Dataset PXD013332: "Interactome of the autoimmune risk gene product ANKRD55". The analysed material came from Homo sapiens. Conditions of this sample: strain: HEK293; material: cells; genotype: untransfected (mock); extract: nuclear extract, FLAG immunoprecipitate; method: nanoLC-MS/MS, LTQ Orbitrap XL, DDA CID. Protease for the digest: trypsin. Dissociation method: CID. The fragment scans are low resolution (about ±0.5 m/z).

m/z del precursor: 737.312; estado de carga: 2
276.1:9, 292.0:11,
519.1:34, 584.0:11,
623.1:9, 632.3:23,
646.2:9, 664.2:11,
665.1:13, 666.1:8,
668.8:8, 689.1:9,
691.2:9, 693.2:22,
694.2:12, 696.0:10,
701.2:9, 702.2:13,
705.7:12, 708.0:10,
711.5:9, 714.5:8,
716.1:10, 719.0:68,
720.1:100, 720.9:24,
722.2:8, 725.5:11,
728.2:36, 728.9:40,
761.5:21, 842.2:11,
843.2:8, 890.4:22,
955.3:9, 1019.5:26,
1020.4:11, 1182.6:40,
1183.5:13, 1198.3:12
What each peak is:
- y(2), 276.1
- b(2), 292.0
- y(4), 519.1
- b(4), 584.0
- y(5), 632.3
- p-H2O++, 728.2
- y(6), 761.5
- b(6), 842.2
- y(7), 890.4
- b(7), 955.3
- y(8), 1019.5
- y(8) iso1, 1020.4
- y(9), 1182.6
- y(9) iso1, 1183.5
- b(9), 1198.3
Peptide matches:
* [+57.0215]-SM[+15.9949]YEEEINETR (moderate)